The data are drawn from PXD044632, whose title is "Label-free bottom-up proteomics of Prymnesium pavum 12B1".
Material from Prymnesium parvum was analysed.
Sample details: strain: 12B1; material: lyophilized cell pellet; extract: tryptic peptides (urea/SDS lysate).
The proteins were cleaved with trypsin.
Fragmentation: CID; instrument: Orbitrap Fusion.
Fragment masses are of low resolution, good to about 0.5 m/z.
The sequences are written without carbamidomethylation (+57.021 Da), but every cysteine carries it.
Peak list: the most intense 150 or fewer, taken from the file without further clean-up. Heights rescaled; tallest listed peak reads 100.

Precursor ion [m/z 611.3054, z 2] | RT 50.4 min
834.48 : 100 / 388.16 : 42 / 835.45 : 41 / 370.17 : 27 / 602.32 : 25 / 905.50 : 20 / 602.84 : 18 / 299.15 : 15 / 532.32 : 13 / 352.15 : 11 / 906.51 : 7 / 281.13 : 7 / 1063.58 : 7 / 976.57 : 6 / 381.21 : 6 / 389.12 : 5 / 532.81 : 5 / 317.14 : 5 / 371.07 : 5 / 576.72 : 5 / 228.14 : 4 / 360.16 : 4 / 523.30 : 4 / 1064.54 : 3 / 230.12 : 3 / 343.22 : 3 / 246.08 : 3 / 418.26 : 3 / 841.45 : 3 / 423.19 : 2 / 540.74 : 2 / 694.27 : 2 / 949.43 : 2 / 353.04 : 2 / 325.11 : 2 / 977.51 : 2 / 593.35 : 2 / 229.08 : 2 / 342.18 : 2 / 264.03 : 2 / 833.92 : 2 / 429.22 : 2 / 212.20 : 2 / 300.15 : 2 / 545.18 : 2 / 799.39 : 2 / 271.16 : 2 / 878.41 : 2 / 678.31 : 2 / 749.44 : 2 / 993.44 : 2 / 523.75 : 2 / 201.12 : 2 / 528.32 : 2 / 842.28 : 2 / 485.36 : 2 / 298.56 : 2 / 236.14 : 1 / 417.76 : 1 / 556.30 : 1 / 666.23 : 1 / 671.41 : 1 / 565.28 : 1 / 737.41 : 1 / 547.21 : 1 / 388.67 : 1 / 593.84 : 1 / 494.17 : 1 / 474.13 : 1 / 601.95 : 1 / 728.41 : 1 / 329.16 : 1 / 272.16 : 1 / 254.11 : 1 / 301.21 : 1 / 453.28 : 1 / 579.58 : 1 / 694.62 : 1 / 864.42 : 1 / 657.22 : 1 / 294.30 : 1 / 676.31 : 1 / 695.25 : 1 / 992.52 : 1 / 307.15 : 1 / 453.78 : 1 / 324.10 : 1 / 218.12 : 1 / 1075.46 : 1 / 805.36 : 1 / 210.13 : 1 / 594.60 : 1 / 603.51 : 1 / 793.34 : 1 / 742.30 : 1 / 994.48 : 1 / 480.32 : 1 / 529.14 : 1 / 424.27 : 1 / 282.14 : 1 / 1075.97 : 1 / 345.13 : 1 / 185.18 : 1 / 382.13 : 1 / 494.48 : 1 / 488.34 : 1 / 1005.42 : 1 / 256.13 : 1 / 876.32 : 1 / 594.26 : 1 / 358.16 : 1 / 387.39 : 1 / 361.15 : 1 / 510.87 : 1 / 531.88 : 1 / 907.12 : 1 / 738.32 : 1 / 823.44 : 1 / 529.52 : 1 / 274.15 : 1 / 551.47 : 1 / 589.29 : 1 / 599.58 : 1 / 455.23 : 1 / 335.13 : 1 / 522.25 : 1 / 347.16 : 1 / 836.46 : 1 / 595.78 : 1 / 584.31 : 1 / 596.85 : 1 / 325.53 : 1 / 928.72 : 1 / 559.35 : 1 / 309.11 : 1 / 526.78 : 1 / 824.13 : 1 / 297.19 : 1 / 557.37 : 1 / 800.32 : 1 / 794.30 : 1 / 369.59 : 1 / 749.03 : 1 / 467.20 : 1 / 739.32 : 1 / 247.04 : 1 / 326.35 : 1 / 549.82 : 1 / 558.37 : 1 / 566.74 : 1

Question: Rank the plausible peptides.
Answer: SASAAPADAVSFK
Posterior probability: 99%

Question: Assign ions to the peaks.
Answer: 228.14 b3-H2O; 246.08 b3; 299.15 b4-H2O; 317.14 b4; 370.17 b5-H2O; 371.07 b5-H2O 13C; 381.21 y3; 382.13 y3 13C; 388.16 b5; 523.30 y11-H2O++; 532.32 y11++; 602.32 precursor-H2O++; 834.48 y8; 835.45 y8 13C; 841.45 b10; 842.28 b10 13C; 905.50 y9; 906.51 y9 13C; 976.57 y10; 977.51 y10 13C; 1063.58 y11; 1064.54 y11 13C

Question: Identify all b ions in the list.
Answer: b3, b4, b5 and b10.

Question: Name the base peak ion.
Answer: Ion: y8. m/z: 834.48. Corresponds to the last 8 residues (PADAVSFK), charge 1+.